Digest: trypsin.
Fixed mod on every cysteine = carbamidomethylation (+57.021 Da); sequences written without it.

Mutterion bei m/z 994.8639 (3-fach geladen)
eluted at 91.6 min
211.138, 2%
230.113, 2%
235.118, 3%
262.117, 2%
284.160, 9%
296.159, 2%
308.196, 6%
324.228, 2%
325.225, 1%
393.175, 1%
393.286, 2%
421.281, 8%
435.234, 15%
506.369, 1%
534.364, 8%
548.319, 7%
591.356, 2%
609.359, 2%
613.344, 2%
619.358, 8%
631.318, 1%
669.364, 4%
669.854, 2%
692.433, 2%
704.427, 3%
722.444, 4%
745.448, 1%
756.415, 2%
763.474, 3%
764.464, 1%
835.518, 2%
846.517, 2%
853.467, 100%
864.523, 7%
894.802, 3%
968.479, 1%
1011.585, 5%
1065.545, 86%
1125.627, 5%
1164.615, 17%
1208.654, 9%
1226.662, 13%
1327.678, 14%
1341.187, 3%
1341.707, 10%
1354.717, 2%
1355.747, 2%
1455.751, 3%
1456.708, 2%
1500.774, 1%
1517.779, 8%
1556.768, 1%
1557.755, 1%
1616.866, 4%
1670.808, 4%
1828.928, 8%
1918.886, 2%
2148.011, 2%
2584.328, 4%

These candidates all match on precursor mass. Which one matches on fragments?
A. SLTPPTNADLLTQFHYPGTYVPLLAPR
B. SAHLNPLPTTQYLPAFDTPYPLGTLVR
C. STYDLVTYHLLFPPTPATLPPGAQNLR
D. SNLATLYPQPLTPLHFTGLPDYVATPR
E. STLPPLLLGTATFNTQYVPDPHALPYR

Answer: E
Tally of matched b and y ions: 2 for A, 0 for B, 0 for C, 0 for D and 18 for E.

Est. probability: 99%
Peaks accounted for: {"853.467": "y7", "1065.545": "y9", "1164.615": "y10", "435.234": "y3", "1327.678": "y11", "284.160": "b3-18", "534.364": "internal PPLLL", "421.281": "internal LPPL", "619.358": "y5", "548.319": "y4", "308.196": "internal LPP", "722.444": "b7", "1670.808": "y14", "2584.328": "y23", "704.427": "b7-18", "1341.187": "y24(2+)", "1455.751": "y12", "235.118": "internal PH", "230.113": "internal TQ", "835.518": "b8", "324.228": "internal PLL", "591.356": "b6-18", "756.415": "y6", "2148.011": "y19", "609.359": "b6", "262.117": "internal FN", "631.318": "internal PDPHAL", "1556.768": "y13", "968.479": "y8", "393.175": "internal TQY"}